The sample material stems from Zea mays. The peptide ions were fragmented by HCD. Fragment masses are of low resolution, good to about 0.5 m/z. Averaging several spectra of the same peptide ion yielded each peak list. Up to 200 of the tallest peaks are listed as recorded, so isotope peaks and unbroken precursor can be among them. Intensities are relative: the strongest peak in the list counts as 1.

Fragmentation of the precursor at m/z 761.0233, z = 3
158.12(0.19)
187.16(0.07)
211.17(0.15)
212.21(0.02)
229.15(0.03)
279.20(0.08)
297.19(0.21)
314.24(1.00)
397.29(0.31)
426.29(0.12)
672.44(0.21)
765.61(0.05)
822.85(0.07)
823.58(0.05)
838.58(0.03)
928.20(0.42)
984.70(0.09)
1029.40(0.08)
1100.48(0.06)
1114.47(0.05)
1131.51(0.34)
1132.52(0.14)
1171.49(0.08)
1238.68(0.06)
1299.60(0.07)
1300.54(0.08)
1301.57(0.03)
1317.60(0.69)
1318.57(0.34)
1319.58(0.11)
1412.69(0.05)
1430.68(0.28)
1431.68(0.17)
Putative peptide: NAQIPLDVIWNDDDHMDAAK
How sure: 90%
Mods: none; Formula: C98H149N27O34S; Calculated monoisotopic mass: 2280.0481 Da; Matched intensity: 81%; Bonds covered: 8 of 19; Order not fixed by the main ion series: N1-Q3, P5-L6, N11-D14, H15-K20
Peak assignments:
672.44 → y6
1131.51 → y10
1317.60 → y11
1430.68 → y12
765.61 → y13^2
822.85 → y14^2
928.20 → y16^2
984.70 → y17^2
314.24 → b3
426.29 → b8^2
1114.47 → y10-NH3
1299.60 → y11-H2O
1300.54 → y11-NH3
1412.69 → y12-H2O
297.19 → b3-NH3
158.12 → a2
823.58 → a8
1132.52 → y10 iso1
1301.57 → y11-NH3 iso1
1318.57 → y11 iso1
1431.68 → y12 iso1